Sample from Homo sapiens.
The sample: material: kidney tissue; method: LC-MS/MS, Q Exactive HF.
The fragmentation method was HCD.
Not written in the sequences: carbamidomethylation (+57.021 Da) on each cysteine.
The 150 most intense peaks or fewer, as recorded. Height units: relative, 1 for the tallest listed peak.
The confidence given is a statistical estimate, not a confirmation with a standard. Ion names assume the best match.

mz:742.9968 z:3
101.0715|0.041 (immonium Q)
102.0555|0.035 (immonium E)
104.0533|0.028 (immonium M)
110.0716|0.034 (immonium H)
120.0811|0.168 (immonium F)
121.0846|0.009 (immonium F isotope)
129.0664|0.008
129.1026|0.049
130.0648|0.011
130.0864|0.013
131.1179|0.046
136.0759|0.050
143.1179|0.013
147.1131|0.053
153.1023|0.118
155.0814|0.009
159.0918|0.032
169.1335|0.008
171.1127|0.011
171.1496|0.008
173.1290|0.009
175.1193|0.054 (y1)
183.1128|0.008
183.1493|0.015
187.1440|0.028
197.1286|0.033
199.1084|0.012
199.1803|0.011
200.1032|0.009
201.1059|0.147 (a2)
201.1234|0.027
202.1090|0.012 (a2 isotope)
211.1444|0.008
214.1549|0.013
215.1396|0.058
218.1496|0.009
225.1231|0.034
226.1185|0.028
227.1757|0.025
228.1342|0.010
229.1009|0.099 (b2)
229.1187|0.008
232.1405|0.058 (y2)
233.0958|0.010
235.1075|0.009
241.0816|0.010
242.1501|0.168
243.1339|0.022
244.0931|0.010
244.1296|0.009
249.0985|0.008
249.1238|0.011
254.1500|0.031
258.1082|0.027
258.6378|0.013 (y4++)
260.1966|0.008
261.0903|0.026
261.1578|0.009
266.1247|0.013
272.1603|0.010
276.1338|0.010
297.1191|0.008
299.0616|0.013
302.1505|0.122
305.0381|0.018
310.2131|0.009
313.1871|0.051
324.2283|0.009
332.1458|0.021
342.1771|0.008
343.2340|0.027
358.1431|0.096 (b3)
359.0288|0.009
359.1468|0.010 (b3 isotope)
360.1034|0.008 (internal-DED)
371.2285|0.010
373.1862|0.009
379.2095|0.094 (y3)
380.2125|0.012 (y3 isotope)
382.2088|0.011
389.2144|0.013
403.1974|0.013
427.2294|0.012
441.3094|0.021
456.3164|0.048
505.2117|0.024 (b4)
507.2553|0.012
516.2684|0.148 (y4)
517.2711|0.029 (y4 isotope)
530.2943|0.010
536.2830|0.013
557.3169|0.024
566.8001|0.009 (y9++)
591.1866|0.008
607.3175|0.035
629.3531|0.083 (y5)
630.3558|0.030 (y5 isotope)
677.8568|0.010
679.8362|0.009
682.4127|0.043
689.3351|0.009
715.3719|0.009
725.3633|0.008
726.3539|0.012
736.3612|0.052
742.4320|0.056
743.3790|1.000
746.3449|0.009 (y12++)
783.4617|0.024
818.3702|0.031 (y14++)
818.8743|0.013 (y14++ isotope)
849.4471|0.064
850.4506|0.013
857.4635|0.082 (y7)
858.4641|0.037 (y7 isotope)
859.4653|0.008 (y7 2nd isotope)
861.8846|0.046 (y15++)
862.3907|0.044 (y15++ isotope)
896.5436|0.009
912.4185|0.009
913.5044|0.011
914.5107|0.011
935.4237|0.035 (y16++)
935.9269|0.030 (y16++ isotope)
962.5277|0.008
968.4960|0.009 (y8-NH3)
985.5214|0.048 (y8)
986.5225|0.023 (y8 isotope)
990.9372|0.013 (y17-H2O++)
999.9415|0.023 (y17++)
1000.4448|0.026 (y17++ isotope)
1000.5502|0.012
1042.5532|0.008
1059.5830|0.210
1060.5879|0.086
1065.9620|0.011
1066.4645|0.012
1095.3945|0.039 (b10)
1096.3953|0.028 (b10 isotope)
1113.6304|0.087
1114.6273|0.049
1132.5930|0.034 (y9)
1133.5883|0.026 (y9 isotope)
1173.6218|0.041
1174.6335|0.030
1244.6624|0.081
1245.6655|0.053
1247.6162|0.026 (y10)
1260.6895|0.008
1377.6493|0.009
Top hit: PMEFSGSDEDFQDLLHFGR (0.99)
Chemical formula: C98H139N25O33S; Calculated monoisotopic mass: 2225.9688 Da; Bonds covered: 14 of 18; Measured neutral mass: 2225.969 Da